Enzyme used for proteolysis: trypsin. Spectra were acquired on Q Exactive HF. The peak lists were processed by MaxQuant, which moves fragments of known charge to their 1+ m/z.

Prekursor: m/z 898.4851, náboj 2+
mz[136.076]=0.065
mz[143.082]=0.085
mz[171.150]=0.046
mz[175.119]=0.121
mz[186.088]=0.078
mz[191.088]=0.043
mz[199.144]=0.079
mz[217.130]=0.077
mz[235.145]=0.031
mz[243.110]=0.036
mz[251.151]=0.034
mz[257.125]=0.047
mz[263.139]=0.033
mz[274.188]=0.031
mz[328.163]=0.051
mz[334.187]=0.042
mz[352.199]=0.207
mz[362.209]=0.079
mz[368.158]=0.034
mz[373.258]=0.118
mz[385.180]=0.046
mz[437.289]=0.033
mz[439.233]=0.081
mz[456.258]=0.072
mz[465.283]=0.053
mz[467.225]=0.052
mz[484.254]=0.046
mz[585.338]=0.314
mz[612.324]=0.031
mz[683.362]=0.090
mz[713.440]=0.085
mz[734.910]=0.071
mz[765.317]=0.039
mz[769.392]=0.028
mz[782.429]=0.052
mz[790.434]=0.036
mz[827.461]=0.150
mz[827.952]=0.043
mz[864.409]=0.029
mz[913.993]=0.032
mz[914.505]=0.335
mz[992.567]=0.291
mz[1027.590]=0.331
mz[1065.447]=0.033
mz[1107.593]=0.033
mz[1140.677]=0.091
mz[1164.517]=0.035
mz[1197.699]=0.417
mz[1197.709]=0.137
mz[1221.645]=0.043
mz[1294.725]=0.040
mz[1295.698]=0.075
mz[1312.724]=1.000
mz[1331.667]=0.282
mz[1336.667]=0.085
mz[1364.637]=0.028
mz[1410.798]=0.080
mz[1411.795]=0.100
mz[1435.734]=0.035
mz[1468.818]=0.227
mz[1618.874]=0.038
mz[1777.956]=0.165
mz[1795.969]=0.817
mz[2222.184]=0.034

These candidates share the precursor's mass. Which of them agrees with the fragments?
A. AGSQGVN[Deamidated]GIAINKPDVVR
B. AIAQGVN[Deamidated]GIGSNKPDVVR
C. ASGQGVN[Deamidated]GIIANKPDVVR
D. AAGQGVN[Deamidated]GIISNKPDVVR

D. Matched b and y ions stand at 6 for A, 7 for B, 6 for C and 18 for D.

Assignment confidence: 99%
Fragment assignments: 143.082 [b2+], 171.150 [internal VV-CO], 175.119 [y1+], 186.088 [internal GQ], 199.144 [internal VV], 243.110 [internal GQG], 257.125 [internal AGQ], 274.188 [y2+], 328.163 [b4+], 368.158 [b5-NH3+], 373.258 [y3+], 385.180 [b5+], 456.258 [a6+], 467.225 [b6-NH3+], 484.254 [b6+], 585.338 [y5+], 713.440 [y6+], 734.910 [y14++], 769.392 [b9+], 790.434 [y15-NH3++], 914.505 [y8+], 1027.590 [y9+], 1140.677 [y10+], 1197.699 [y11+], 1294.725 [y12-H2O+], 1295.698 [y12-NH3+], 1312.724 [y12+], 1411.795 [y13+], 1468.818 [y14+], 1795.969 [prec+]